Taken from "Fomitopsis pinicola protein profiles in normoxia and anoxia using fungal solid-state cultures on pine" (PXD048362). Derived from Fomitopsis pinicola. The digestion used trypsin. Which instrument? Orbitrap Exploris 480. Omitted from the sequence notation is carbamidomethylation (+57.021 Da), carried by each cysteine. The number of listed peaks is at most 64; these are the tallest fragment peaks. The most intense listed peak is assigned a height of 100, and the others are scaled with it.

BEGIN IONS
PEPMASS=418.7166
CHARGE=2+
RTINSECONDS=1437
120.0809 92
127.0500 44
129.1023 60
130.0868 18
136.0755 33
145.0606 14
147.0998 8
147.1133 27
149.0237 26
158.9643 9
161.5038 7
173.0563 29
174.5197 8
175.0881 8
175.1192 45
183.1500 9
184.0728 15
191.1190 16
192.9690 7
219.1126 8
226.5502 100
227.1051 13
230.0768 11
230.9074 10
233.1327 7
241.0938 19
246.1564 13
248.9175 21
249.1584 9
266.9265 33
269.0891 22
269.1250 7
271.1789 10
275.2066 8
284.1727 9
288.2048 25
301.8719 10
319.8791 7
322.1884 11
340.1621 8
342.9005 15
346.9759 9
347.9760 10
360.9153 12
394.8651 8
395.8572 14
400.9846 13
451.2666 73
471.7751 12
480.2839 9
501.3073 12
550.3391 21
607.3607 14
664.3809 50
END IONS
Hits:
* GDGGVYLR | 0.99
Modified residues: none | Precursor mass error: -0.2 ppm | Share of listed intensity explained: 31% | Bond coverage: 6 of 7 | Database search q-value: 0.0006
Ion assignments:
175.1192,y(1)
288.2048,y(2)
451.2666,y(3)
550.3391,y(4)
607.3607,y(5)
664.3809,y(6)
173.0563,b(2)
230.0768,b(3)
271.1789,y(2)-NH3
269.0891,b(4)-H2O
145.0606,a(2)
136.0755,imm(Y)